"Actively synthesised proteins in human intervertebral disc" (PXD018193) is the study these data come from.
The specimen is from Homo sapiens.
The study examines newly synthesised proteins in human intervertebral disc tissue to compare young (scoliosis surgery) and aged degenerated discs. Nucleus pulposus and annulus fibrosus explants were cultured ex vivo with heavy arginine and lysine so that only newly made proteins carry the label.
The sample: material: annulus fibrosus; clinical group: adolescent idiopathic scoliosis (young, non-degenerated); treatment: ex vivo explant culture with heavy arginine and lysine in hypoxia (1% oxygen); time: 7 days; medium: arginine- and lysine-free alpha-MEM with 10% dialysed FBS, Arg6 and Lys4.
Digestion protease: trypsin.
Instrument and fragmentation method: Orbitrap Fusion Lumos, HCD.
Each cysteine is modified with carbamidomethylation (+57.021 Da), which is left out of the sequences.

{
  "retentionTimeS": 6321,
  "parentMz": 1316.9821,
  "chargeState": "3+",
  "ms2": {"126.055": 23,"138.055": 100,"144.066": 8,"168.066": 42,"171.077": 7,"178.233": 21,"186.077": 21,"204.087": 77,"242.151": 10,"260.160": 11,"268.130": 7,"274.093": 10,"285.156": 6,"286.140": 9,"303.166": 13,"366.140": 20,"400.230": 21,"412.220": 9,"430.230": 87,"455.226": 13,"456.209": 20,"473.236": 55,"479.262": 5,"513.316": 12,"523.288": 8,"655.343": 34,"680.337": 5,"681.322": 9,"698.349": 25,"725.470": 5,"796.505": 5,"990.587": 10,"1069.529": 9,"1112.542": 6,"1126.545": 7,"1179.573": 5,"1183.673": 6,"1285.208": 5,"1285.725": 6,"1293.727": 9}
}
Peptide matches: no confident match
Neutral mass: 3947.924 Da